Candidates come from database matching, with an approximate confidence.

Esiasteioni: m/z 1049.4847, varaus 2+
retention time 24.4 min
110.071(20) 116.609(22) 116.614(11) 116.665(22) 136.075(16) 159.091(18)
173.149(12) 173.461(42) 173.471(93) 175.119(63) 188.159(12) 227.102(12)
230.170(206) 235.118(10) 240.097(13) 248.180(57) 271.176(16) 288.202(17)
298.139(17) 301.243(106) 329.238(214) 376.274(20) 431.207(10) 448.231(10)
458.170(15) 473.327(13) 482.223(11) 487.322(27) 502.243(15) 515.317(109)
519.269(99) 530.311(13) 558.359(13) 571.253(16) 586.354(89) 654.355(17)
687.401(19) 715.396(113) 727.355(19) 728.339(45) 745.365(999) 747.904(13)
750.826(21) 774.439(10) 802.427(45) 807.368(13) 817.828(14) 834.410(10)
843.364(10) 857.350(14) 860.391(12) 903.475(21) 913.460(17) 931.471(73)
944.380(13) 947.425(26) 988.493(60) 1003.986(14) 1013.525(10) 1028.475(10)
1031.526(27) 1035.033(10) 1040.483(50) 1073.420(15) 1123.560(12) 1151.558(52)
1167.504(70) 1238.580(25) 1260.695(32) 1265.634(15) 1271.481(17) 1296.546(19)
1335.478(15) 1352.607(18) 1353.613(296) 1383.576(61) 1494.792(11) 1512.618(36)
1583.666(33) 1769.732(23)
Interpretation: [TMT6plex]-VWAESEGYSDPEAC[Carbamidomethyl]LR [99%]
PTMs: a TMT 6/10/11-plex tag on the N-terminus and carbamidomethylation on C14; Formula: C88[13C]4H137N22[15N]O31S; Calculated mass: 2096.9676 Da; Error: -6.1 ppm; Backbone bonds with an ion: 14 of 15; Species: Chaetomium thermophilum; Measured neutral mass: 2096.955 Da
Ions assigned: immonium Y = 136.08, immonium W = 159.09, y1 = 175.12, int PE = 227.10, cleaved tag = 230.17, y2-NH3 = 271.18, y2 = 288.20, int PEA = 298.14, a1 = 301.24, b1 = 329.24, y3-NH3 = 431.21, y3 = 448.23, int PEAC[Carbamidomethyl] = 458.17, a2 = 487.32, y4-NH3 = 502.24, b2 = 515.32, y4 = 519.27, a3 = 558.36, int PEAC[Carbamidomethyl]L = 571.25, b3 = 586.35, a4 = 687.40, b4 = 715.40, y6-H2O = 727.36, y6-NH3 = 728.34, y6 = 745.37, b5 = 802.43, y7-NH3 = 843.36, y7 = 860.39, a6 = 903.48, b6-H2O = 913.46, b6 = 931.47, y8 = 947.43, b7 = 988.49, precursor-H2O²⁺ = 1040.48, a8 = 1123.56, b8 = 1151.56, y10 = 1167.50, b9 = 1238.58, y11 = 1296.55, b10 = 1353.61, y12 = 1383.58, y13 = 1512.62, y14 = 1583.67, y15 = 1769.73

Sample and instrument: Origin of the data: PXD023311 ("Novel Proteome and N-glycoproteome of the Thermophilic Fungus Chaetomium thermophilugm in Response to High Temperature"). The sample was sourced from Thermochaetoides thermophila. Sample details: strain: CGMCC 3.17990; material: mycelium; medium: CCM medium; time: 3 days growth; temperature: 30, 50 and 55 °C mixed in one TMT set; fraction: 4. Digestion protease: trypsin. Peptides were fragmented with HCD and the spectra were recorded on Q Exactive Plus.